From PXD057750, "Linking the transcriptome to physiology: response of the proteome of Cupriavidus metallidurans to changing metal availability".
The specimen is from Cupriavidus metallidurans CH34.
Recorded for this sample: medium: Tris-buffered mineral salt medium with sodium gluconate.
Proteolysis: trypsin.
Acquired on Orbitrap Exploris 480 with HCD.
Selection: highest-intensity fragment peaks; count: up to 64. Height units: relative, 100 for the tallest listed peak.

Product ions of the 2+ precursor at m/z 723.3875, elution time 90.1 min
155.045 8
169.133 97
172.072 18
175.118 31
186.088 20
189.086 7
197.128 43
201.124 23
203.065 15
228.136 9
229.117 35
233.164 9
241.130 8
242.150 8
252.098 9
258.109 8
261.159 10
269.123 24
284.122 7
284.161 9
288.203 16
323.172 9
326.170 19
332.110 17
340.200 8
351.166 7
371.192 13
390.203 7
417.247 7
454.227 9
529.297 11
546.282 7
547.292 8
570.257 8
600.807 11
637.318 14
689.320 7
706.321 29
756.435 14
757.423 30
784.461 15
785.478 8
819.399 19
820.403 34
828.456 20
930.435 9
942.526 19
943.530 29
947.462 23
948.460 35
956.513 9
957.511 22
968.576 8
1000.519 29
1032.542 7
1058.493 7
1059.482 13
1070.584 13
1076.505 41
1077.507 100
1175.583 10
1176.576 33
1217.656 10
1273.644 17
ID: VEFLEAPQ[+0.9840]GVTVR
Assignment confidence: 90%
PTMs: deamidation on Q8 | Monoisotopic mass: 1444.7562 Da | Matched intensity: 17% | Protein match: Activator of Hsp90 ATPase homologue 1/2-like C-terminal domain-containing protein (Rmet_5065, Q1LD49) | Location: 90-102 | Measured neutral mass: 1444.760 Da | Residues whose order the peaks leave open: V1-E2, P7-V12
Fragment ions:
155.045 8 unknown
169.133 97 unknown
172.072 18 unknown
175.118 31 y1
186.088 20 unknown
189.086 7 unknown
197.128 43 unknown
201.124 23 a2
203.065 15 unknown
228.136 9 unknown
229.117 35 b2
233.164 9 unknown
241.130 8 unknown
242.150 8 unknown
252.098 9 unknown
258.109 8 unknown
261.159 10 unknown
269.123 24 unknown
284.122 7 unknown
284.161 9 unknown
288.203 16 unknown
323.172 9 unknown
326.170 19 unknown
332.110 17 unknown
340.200 8 unknown
351.166 7 unknown
371.192 13 unknown
390.203 7 unknown
417.247 7 unknown
454.227 9 unknown
529.297 11 unknown
546.282 7 unknown
547.292 8 unknown
570.257 8 unknown
600.807 11 y11-NH3++
637.318 14 unknown
689.320 7 unknown
706.321 29 unknown
756.435 14 unknown
757.423 30 y7
784.461 15 unknown
785.478 8 unknown
819.399 19 unknown
820.403 34 unknown
828.456 20 y8
930.435 9 unknown
942.526 19 unknown
943.530 29 unknown
947.462 23 unknown
948.460 35 unknown
956.513 9 unknown
957.511 22 y9
968.576 8 unknown
1000.519 29 unknown
1032.542 7 unknown
1058.493 7 unknown
1059.482 13 unknown
1070.584 13 y10
1076.505 41 unknown
1077.507 100 unknown
1175.583 10 unknown
1176.576 33 unknown
1217.656 10 y11
1273.644 17 unknown